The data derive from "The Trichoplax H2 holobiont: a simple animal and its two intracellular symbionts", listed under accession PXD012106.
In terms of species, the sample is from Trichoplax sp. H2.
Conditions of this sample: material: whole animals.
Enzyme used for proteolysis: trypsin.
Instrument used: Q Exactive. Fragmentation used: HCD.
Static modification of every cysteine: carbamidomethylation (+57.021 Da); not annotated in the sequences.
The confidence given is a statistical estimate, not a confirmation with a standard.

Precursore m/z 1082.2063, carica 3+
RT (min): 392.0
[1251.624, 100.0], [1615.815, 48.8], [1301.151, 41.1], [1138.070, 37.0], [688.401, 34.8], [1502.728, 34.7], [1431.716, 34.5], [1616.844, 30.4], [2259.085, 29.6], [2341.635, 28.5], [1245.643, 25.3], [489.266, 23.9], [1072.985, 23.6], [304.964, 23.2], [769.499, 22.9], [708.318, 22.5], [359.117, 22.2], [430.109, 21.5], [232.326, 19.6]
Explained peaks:
489.266: y4+
688.401: y6+ +AK
1245.643: y11+
1431.716: y13+ +AD
1502.728: y14+ +A
1615.815: y15+ +L
1251.624: y23++
1301.151: y24++ +V
359.117: internal END
Peptide: ALENDTVDLITCANVLAADTNDQVAKDNLK
ID confidence: 0.90
Chemical formula: C135H226N38O52S | Error: +1.3 ppm | Cleavages seen: 8 of 29